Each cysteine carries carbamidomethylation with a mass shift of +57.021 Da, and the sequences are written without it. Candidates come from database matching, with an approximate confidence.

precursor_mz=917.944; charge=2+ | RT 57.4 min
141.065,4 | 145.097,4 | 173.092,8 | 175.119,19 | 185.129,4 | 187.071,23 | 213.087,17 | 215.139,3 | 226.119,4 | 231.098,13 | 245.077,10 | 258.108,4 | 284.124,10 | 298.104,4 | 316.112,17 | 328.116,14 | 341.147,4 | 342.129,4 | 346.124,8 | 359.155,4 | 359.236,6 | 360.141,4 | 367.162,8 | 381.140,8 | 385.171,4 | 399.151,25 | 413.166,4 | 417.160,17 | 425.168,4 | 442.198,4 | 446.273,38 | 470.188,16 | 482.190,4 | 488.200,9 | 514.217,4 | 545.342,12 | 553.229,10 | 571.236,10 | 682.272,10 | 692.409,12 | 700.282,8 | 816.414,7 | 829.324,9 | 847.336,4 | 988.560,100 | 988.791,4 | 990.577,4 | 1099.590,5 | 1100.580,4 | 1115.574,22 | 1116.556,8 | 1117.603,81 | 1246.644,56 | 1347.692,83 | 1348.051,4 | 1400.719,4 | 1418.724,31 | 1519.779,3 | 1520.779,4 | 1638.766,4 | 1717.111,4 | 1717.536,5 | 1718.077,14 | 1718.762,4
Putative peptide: ADETATEEAPQFVSALR
Assignment confidence: 99%
Modifications: none
Theoretical neutral mass: 1833.8745 Da
Share of listed intensity explained: 80%
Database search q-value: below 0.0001
Source protein: Protein Obscurin (Obsc, A8DYP0)
Residues: 2510-2526
Precursor neutral mass: 1833.873 Da
Fragment matches: 988.56 [y9], 1347.69 [y12], 1117.60 [y10], 1246.64 [y11], 446.27 [y4], 1418.72 [y13], 399.15 [b4-H2O], 187.07 [b2], 175.12 [y1], 316.11 [b3], 417.16 [b4], 213.09 [int ET-H2O], 470.19 [b5-H2O], 328.12 [int DET-H2O], 231.10 [int ET], 545.34 [y5], 692.41 [y6], 571.24 [b6-H2O], 245.08 [int DE], 488.20 [b5], 829.32 [b8-H2O], 173.09 [int TA], 346.12 [int DET], 700.28 [b7-H2O], 359.24 [y3], 1099.59 [y10-H2O], 360.14 [int TEE], 1100.58 [y10-NH3], 1400.72 [y13-H2O], 226.12 [int PQ], 847.34 [b8], 145.10 [int TA-CO], 342.13 [int TEE-H2O], 185.13 [int AL], 1520.78 [y14 iso1], 298.10 [b3-H2O], 1519.78 [y14]

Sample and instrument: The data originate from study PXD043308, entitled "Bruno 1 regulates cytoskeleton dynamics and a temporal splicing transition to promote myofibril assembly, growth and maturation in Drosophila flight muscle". Material from Drosophila melanogaster was analysed. Recorded for this sample: material: flight muscle. Peptides were generated by digestion with trypsin. Acquisition details: instrument Q Exactive HF, fragmentation HCD.